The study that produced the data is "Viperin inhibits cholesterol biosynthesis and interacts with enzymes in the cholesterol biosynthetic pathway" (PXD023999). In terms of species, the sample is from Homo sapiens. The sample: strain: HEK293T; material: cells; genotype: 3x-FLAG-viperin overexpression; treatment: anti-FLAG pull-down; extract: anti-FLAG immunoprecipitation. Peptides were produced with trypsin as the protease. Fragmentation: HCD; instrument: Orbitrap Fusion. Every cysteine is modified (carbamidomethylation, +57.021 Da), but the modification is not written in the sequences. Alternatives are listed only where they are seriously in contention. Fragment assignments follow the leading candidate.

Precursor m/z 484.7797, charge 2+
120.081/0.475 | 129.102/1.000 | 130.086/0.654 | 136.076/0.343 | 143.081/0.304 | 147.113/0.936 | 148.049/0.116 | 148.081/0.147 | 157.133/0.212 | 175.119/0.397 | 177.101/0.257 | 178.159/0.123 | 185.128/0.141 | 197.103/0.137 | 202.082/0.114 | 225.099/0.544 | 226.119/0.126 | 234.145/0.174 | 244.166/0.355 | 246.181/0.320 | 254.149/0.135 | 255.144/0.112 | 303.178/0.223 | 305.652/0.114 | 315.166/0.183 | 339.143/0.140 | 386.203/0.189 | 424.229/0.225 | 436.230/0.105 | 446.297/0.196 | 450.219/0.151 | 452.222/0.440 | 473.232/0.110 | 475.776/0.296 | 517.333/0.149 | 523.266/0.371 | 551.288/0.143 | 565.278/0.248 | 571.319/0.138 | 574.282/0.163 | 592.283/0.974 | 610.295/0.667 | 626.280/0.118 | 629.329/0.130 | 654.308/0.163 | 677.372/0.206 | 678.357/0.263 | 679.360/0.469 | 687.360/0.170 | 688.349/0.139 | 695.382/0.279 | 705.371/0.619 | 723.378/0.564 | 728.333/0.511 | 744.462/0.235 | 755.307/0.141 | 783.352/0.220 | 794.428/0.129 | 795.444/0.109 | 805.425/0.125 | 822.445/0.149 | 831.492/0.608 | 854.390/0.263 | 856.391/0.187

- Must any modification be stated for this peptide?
  Negative.

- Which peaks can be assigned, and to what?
  147.11 -> y1+ +K | 246.18 -> y2+ +V | 446.30 -> y4+ +SL | 517.33 -> y5+ +A | 744.46 -> y7+ +NI | 831.49 -> y8+ +S | 225.10 -> b2+ +HS | 339.14 -> b3+ +N | 452.22 -> b4+ +I | 523.27 -> b5+ +A | 610.30 -> b6+ +S | 305.65 -> b6++ | 723.38 -> b7+ +L | 822.45 -> b8+ +V | 129.10 -> y1-H2O+ | 130.09 -> y1-NH3+ | 592.28 -> b6-H2O+ | 705.37 -> b7-H2O+ | 805.43 -> b8-NH3+ | 197.10 -> a2+ | 424.23 -> a4+ | 695.38 -> a7+ | 475.78 -> prec-H2O++ | 157.13 -> internal IA-CO | 185.13 -> internal IA | 202.08 -> internal SN | 315.17 -> internal SNI | 386.20 -> internal SNIA

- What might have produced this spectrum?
  - HSNIASLVK, 99%

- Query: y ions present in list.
  y1, y2, y4, y5, y7 and y8.

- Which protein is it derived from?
  Dihydroxyacetone phosphate acyltransferase (GNPAT, O15228), residues 442 to 450.